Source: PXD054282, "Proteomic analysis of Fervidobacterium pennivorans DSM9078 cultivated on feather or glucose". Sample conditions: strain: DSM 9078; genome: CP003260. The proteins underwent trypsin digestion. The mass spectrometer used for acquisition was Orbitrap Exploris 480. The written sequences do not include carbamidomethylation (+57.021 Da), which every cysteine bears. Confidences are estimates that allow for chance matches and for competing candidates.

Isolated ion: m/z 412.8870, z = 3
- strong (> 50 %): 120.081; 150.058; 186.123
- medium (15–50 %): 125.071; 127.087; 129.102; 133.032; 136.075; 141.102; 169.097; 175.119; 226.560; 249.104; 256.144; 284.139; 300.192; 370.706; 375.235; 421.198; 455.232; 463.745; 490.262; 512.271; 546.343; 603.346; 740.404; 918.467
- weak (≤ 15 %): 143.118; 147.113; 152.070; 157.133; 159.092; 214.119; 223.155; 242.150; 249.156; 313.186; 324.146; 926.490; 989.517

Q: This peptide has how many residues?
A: Residues: 10.

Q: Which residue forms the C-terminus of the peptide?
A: R (arginine).

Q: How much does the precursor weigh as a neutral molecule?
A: That works out to 1235.639 Da: (m/z − 1.00728) × 3.

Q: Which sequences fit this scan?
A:
1. NVPWHIN[Deamidated]SIR - 0.99

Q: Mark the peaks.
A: 159.092 imm(W) | 175.119 y1 | 186.123 a2 | 214.119 b2 | 256.144 internal PW-CO | 284.139 internal PW | 324.146 internal WH | 370.706 y6++ | 375.235 y3 | 421.198 internal PWH | 455.232 y7-NH3++ | 463.745 y7++ | 490.262 y4 | 512.271 y8++ | 603.346 y5 | 740.404 y6 | 926.490 y7

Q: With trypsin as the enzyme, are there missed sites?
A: No site was missed.

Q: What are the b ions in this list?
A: b2.

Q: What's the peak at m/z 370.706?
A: The identity of the m/z 370.706 peak is y6++: the last 6 residues (HINSIR), charge 2+.

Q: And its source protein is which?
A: Cobalamin binding protein (Ferpe_1994, H9UEU9), residues 336 to 345.